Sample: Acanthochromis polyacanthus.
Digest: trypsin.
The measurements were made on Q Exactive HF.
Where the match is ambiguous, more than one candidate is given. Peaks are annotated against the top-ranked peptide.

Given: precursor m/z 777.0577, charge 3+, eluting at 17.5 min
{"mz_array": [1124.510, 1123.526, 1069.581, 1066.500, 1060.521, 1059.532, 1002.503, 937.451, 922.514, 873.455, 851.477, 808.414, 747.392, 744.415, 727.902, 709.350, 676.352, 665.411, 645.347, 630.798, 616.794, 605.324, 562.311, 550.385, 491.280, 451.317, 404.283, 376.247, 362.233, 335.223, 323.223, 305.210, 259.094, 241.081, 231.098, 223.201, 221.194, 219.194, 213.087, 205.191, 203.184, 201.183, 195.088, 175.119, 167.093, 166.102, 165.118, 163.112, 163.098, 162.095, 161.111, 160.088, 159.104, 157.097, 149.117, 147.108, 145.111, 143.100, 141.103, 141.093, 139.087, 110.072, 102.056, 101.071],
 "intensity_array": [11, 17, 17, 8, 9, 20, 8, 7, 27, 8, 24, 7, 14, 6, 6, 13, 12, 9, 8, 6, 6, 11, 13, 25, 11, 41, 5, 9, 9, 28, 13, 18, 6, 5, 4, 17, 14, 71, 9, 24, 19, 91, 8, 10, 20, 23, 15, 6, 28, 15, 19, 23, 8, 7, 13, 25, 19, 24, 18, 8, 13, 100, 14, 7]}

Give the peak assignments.
mz,ion
451.317,y1 +K[iTRAQ8plex]
550.385,y2 +V
665.411,y3 +D
851.477,y5 +GE
922.514,y6 +A
1069.581,y7 +F
362.233,b1 +[iTRAQ8plex]-G
491.280,b2 +E
562.311,b3 +A
709.350,b4 +M[Oxidation]
808.414,b5 +V
937.451,b6 +E
1066.500,b7 +E
1123.526,b8 +G
630.798,b9 2+ +H
645.347,b4-CH4SO
744.415,b5-CH4SO
873.455,b6-CH4SO
1002.503,b7-CH4SO
102.056,imm E
110.072,imm H
305.210,cleaved tag

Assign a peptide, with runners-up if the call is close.
[iTRAQ8plex]-GEAM[Oxidation]VEEGHFAGEDVK[iTRAQ8plex]
How sure: confident, 99%